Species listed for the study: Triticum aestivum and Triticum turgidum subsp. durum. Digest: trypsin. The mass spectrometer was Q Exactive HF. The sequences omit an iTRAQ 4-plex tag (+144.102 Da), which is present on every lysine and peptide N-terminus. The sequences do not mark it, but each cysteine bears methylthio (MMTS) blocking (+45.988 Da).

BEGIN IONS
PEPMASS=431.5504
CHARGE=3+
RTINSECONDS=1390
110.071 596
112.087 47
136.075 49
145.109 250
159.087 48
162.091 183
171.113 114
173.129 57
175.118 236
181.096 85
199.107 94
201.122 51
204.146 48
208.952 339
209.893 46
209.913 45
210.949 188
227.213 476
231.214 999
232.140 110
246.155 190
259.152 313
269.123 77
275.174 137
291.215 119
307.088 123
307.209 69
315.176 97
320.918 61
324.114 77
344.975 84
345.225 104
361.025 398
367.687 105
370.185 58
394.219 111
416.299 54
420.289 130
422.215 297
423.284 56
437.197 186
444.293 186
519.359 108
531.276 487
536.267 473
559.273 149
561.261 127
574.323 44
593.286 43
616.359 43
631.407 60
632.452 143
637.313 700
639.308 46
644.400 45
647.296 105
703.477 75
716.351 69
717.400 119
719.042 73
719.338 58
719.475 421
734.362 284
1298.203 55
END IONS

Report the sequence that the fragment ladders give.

Precursor (3+) at m/z 431.5504: neutral mass 1291.629 Da.

The y-ion series, read from the C-terminus, with a start of 19.018 (water plus a proton):
y1 175.118: +156.100 = R
y2 324.114: +148.996 = C(+45.99)
y3 437.197: +113.083 = L/I
y4 536.267: +99.070 = V
y5 637.313: +101.046 = T
y6 734.362: +97.049 = P
Mass difference, last y ion to MH+: 558.27 = a gap (residues unknown)

b series, reading in from the N-terminus, initial value a proton (1.007):
b1 259.152: +258.145 = N with the terminal +144.10
b2 422.215: +163.063 = Y
b3 559.273: +137.058 = H

matched_peptide = NYHPTVICR; calculated_mass = 1291.629 Da. Note that the steps do not separate L from I.

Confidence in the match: almost certain
Fragment matches: y(1) (175.118), y(2) (324.114), y(3) (437.197), y(4) (536.267), y(5) (637.313), y(6) (734.362), y(6)^2+ (367.687), b(1) (259.152), b(2) (422.215), b(3) (559.273), y(2)-NH3 (307.088), y(6)-H2O (716.351), b(5)-H2O^2+ (370.185), a(2) (394.219), a(3) (531.276), int(PT-CO) (171.113), int(TV-CO) (173.129), int(PT-H2O) (181.096), int(PT) (199.107), int(TV) (201.122), immonium H (110.071), immonium R-NH3 (112.087), immonium Y (136.075), whole tag (145.109)